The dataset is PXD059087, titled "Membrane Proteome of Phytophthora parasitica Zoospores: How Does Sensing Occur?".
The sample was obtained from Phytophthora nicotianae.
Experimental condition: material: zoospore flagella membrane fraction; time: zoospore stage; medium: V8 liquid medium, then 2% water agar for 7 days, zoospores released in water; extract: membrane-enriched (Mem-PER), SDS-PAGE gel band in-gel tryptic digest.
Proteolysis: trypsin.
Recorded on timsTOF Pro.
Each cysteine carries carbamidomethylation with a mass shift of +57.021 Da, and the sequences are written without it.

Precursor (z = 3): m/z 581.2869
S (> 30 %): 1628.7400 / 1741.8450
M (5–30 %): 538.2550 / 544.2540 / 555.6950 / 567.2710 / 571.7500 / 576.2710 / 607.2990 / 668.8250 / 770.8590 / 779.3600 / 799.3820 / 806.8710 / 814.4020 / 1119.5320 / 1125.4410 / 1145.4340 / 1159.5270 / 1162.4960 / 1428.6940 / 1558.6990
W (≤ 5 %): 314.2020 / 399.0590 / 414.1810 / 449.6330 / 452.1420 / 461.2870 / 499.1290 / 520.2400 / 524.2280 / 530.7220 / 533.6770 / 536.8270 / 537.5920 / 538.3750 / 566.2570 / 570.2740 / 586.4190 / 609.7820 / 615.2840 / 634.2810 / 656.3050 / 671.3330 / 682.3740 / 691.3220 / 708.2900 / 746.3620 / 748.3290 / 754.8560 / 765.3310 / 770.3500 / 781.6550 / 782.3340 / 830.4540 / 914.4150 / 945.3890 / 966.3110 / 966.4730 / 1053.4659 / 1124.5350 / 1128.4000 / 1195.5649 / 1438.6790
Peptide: LAESEHDRLDVAN[+0.9840]GSK (confidence 0.85)
Formula: C71H116N22O29
Calculated mass: 1740.8279 Da
Intensity explained: 48%
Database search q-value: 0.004
Measured neutral mass: 1740.839 Da
Stretches of unproven order: E5-D7, R8-L9, D10-A12, N13-G14, S15-K16
Assigned peaks:
mz,ion
691.3220,y7
671.3330,y12++
1428.6940,y13
779.3600,y14++
1628.7400,y15
782.3340,b7
668.8250,b12++
754.8560,b14++
1195.5649,y11-NH3
770.3500,y14-H2O++
770.8590,y14-NH3++
1741.8450,p